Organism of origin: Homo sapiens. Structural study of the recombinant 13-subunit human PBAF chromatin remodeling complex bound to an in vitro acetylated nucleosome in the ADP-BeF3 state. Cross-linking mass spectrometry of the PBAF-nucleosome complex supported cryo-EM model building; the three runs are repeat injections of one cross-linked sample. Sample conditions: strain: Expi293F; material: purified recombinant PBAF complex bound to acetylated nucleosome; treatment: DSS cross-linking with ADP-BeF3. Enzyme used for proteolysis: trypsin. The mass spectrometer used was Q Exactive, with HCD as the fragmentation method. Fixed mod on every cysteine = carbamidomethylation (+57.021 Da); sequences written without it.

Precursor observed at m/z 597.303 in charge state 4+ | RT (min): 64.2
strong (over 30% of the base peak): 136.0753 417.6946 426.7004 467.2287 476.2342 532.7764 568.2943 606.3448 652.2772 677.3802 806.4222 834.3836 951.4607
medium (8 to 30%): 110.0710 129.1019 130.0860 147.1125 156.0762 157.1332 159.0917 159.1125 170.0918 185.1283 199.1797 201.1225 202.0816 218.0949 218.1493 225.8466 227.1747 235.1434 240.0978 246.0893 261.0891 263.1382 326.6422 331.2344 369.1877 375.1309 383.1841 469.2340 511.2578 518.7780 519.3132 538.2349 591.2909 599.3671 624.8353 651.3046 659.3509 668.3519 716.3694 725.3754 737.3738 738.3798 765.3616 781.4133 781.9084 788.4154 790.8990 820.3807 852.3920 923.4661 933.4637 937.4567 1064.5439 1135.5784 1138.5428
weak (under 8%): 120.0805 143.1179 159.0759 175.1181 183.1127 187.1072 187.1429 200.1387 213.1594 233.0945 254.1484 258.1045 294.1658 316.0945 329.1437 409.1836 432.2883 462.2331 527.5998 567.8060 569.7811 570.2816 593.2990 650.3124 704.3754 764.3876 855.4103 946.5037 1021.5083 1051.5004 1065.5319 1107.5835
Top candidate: RHEN[Deamidated]NLSVLAISNMEASSTLAK (fairly confident); or RHENN[Deamidated]LSVLAISNMEASSTLAK (doubtful)
The site of the modification is ambiguous.
Molecular formula: C99H168N30O36S
Cleavages seen: 18 of 21
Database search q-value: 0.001
Source protein: AT-rich interactive domain-containing protein 2 (ARID2, Q68CP9)
Observed mass: 2385.183 Da
Residues the ladder does not order: R1-H2, E3-N4, S18-T19
Labelled peaks, taking the likeliest candidate: 110.0710 = immonium H; 129.1019 = y1-H2O; 130.0860 = y1-NH3; 147.1125 = y1; 157.1332 = internal LA-CO; 159.0759 = internal AS; 159.1125 = internal SV-CO; 185.1283 = internal LA; 187.1072 = internal SV; 200.1387 = y2-H2O; 201.1225 = y2-NH3; 202.0816 = internal SN; 213.1594 = internal VL; 218.0949 = b5^3; 218.1493 = y2; 233.0945 = internal ME-CO; 246.0893 = internal NM; 261.0891 = internal ME; 294.1658 = b2; 326.6422 = b5^2; 331.2344 = y3; 375.1309 = internal NME; 383.1841 = b6^2; 417.6946 = b7-H2O^2; 426.7004 = b7^2; 467.2287 = b8-H2O^2; 469.2340 = y9^2; 476.2342 = b8^2; 519.3132 = y5; 527.5998 = b14^3; 532.7764 = b9^2; 538.2349 = b4; 568.2943 = b10^2; 606.3448 = y6; 624.8353 = b11^2; 652.2772 = b5; 659.3509 = b12-H2O^2; 668.3519 = b12^2; 677.3802 = y7; 716.3694 = b13-H2O^2; 725.3754 = b13^2; 765.3616 = b6; 788.4154 = y8-H2O; 790.8990 = b14^2; 806.4222 = y8; 834.3836 = b7-H2O; 852.3920 = b7; 855.4103 = b15^2; 923.4661 = a8; 937.4567 = y9; 951.4607 = b8; 1051.5004 = y10; 1064.5439 = b9; 1107.5835 = a10; 1135.5784 = b10; 1138.5428 = y11